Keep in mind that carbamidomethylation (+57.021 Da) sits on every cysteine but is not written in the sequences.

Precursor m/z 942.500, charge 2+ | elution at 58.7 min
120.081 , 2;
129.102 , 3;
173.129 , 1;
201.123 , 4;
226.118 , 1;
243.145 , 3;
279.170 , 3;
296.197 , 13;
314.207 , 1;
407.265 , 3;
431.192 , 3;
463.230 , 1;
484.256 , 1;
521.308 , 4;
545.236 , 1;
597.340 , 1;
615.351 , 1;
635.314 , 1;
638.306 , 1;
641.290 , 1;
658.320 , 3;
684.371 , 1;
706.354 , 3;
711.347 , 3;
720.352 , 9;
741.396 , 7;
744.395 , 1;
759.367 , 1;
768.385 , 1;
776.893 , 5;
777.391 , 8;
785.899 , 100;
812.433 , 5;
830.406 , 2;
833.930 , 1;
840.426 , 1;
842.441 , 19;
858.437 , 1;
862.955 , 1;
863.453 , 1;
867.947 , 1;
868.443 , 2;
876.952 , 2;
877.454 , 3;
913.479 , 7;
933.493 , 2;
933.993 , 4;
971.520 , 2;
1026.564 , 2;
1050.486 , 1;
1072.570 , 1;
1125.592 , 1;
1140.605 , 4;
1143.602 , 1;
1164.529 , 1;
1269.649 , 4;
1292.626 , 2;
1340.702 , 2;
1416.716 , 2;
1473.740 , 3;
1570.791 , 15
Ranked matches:
#1 LSLPGFENLTAGYNKFL [99%]
Modified residues: none
Molecular formula: C89H134N20O25
Explained intensity: 87%
Bonds covered: 15 of 16
Neutral mass: 1882.985 Da
Residues the ladder does not order: L1-S2
Matched peaks:
120.081 , 2 = imm(F);
129.102 , 3 = n/a;
173.129 , 1 = a2;
201.123 , 4 = b2;
226.118 , 1 = n/a;
243.145 , 3 = internal NK;
279.170 , 3 = y2;
296.197 , 13 = b3-H2O;
314.207 , 1 = b3;
407.265 , 3 = y3;
431.192 , 3 = internal PGFE;
463.230 , 1 = internal GYNK;
484.256 , 1 = n/a;
521.308 , 4 = y4;
545.236 , 1 = internal PGFEN;
597.340 , 1 = b6-H2O;
615.351 , 1 = b6;
635.314 , 1 = n/a;
638.306 , 1 = n/a;
641.290 , 1 = n/a;
658.320 , 3 = internal PGFENL;
684.371 , 1 = y5;
706.354 , 3 = n/a;
711.347 , 3 = n/a;
720.352 , 9 = n/a;
741.396 , 7 = y6;
744.395 , 1 = b7;
759.367 , 1 = n/a;
768.385 , 1 = n/a;
776.893 , 5 = y14-H2O++;
777.391 , 8 = y14-NH3++;
785.899 , 100 = y14++;
812.433 , 5 = y7;
830.406 , 2 = n/a;
833.930 , 1 = y15-NH3++;
840.426 , 1 = b8-H2O;
842.441 , 19 = y15++;
858.437 , 1 = b8;
862.955 , 1 = n/a;
863.453 , 1 = n/a;
867.947 , 1 = b16-H2O++;
868.443 , 2 = b16-NH3++;
876.952 , 2 = b16++;
877.454 , 3 = b16++ isotope;
913.479 , 7 = y8;
933.493 , 2 = precursor-H2O++;
933.993 , 4 = precursor-NH3++;
971.520 , 2 = b9;
1026.564 , 2 = y9;
1050.486 , 1 = n/a;
1072.570 , 1 = b10;
1125.592 , 1 = b11-H2O;
1140.605 , 4 = y10;
1143.602 , 1 = b11;
1164.529 , 1 = n/a;
1269.649 , 4 = y11;
1292.626 , 2 = n/a;
1340.702 , 2 = n/a;
1416.716 , 2 = y12;
1473.740 , 3 = y13;
1570.791 , 15 = y14

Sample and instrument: Experimental condition: run type: standard. MS2 fragmentation method: HCD. The peptides are synthetic standards.